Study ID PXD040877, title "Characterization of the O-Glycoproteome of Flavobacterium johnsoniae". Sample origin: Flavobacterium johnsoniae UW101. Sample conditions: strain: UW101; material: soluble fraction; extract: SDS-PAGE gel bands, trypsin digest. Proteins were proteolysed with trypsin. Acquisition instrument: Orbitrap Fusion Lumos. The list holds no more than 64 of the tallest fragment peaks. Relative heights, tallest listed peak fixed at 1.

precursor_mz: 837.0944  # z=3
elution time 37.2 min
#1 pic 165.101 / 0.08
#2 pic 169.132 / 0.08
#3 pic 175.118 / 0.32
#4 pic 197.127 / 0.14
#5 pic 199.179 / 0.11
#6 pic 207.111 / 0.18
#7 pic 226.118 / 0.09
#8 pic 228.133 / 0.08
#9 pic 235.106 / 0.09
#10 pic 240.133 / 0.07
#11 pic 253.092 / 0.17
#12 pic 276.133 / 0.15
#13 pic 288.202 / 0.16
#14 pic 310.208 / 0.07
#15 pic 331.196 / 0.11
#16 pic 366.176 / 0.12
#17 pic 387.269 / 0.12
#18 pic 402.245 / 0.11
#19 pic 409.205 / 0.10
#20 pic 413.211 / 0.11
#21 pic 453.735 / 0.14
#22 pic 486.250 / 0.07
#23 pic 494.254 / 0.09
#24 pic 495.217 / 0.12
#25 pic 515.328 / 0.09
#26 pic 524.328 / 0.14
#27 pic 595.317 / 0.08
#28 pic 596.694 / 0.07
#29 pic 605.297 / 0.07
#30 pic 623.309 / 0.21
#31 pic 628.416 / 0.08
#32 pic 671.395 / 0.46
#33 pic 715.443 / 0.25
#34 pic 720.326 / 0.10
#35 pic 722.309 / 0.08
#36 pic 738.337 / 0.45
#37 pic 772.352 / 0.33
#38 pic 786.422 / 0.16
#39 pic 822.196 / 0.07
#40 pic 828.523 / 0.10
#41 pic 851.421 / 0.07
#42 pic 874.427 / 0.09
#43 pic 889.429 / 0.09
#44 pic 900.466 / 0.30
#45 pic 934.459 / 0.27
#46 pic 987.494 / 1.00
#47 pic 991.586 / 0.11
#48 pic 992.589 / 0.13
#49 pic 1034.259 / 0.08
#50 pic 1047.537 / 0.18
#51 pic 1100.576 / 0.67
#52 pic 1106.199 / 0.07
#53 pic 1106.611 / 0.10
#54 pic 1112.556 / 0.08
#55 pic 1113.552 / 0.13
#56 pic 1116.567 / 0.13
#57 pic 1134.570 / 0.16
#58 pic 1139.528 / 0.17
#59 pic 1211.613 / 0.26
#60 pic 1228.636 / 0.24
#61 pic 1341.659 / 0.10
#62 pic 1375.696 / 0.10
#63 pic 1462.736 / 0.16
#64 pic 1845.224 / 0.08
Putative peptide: DKELHDPVLSFQLSNDFHVLR
Confidence: very high, 99%
Also possible: none in contention
PTMs: none
Chemical formula: C113H173N31O34
Calculated mass: 2508.2761 Da
Precursor mass error: -5.9 ppm
Cleavages seen: 16 of 20
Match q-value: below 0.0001
Measured neutral mass: 2508.261 Da
Residues whose order the peaks leave open: D1-L4, P7-V8
Peaks accounted for: 175.118 y1 | 288.202 y2 | 387.269 y3 | 524.328 y4 | 671.395 y5 | 786.422 y6 | 900.466 y7 | 987.494 y8 | 494.254 y8 2+ | 1100.576 y9 | 1228.636 y10 | 1375.696 y11 | 1462.736 y12 | 486.250 b4 | 623.309 b5 | 738.337 b6 | 934.459 b8 | 1047.537 b9 | 1134.570 b10 | 1211.613 y10-NH3 | 226.118 b2-H2O | 605.297 b5-H2O | 720.326 b6-H2O | 1116.567 b10-H2O | 595.317 a5 | 169.132 internal PV-CO | 197.127 internal PV | 207.111 internal SF-CO | 235.106 internal SF | 253.092 internal HD | 276.133 internal FQ | 310.208 internal PVL | 366.176 internal LHD | 495.217 internal ELHD